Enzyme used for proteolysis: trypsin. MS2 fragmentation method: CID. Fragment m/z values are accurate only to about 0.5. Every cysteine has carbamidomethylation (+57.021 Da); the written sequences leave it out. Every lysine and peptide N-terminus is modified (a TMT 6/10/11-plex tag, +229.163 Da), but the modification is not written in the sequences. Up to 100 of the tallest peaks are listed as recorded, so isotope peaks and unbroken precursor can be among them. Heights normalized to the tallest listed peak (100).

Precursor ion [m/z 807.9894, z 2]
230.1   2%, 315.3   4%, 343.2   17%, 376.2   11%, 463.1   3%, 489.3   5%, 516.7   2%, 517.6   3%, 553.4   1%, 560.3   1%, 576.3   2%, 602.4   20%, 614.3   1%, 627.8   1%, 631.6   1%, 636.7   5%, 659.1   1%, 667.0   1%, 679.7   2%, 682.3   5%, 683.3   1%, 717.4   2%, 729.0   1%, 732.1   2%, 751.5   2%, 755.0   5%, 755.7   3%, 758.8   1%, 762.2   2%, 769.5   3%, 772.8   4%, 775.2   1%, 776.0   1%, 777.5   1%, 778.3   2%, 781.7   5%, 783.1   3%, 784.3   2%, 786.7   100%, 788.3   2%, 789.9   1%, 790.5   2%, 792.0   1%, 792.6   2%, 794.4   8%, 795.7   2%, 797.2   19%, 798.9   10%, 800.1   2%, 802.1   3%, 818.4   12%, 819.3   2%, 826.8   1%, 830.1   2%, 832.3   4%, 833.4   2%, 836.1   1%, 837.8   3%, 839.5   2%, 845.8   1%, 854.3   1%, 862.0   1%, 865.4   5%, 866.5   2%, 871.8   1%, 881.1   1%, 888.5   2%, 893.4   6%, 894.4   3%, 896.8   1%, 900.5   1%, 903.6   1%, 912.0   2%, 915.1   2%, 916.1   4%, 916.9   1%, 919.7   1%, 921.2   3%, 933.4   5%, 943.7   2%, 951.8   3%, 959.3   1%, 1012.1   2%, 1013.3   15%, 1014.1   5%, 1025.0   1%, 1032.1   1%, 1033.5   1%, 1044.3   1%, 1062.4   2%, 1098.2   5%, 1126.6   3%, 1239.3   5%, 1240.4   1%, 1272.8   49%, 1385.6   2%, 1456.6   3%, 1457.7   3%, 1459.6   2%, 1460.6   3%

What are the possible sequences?
LPLEDTDIIK (99%)

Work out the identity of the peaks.
a1 at 315.3; b1 at 343.2; y1 at 376.2; y2 at 489.3; y3 at 602.4; b4 at 682.3; b4 isotope at 683.3; b5 at 797.2; precursor-H2O++ at 798.9; y5 at 818.4; y5 isotope at 819.3; y6 at 933.4; b7 at 1013.3; b7 isotope at 1014.1; y7 at 1062.4; b8 at 1126.6; y9 at 1272.8

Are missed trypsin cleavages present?
None were missed.

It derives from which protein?
Rho guanine nucleotide exchange factor 17 (Arhgef17, Q80U35), residues 1346 to 1355.

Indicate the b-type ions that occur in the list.
b1, b4, b5, b7 and b8.